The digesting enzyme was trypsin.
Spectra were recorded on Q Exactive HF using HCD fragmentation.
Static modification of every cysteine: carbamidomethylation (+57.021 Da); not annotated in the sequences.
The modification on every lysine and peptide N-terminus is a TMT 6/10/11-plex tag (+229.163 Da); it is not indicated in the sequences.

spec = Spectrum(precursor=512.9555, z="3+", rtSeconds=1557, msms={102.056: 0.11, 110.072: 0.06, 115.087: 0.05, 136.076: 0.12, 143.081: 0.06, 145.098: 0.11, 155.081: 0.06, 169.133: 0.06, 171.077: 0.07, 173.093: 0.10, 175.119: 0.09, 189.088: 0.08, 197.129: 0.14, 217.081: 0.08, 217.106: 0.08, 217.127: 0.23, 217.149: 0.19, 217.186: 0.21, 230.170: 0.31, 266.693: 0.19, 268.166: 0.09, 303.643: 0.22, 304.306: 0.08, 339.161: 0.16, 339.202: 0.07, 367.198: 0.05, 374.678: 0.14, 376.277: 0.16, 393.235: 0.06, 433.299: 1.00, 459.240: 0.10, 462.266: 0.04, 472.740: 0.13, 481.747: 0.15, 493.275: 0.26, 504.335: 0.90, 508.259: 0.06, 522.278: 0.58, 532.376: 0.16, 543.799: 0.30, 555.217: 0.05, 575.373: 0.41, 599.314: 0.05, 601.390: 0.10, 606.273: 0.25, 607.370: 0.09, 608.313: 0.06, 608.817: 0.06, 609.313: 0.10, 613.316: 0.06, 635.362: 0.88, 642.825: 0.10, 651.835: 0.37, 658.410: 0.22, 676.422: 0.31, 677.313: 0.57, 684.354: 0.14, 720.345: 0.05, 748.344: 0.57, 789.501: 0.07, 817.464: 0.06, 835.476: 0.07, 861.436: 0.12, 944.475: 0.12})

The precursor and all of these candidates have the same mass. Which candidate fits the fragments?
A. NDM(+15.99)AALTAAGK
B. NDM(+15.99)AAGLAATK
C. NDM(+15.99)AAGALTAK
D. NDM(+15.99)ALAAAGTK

Answer: A (NDM(+15.99)AALTAAGK). How many b and y ions does each candidate match? 12 for A, 6 for B, 6 for C and 6 for D.

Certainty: high
Fragment ions:
y(1)+ +K: 376.277
y(2)+ +G: 433.299
y(2)++: 217.149
y(3)+ +A: 504.335
y(4)+ +A: 575.373
y(5)+ +T: 676.422
y(6)+ +L: 789.501
b(2)+ +ND: 459.240
b(3)+ +M(+15.99): 606.273
b(4)+ +A: 677.313
b(5)+ +A: 748.344
b(6)+ +L: 861.436
y(5)-H2O+: 658.410
b(4)-CH4SO+: 613.316
b(5)-CH4SO+: 684.354
b(7)-H2O+: 944.475
int AA-CO: 115.087
int AA: 143.081
int TA-CO: 145.098
int TA-H2O: 155.081
int TA: 173.093
tag ion: 230.170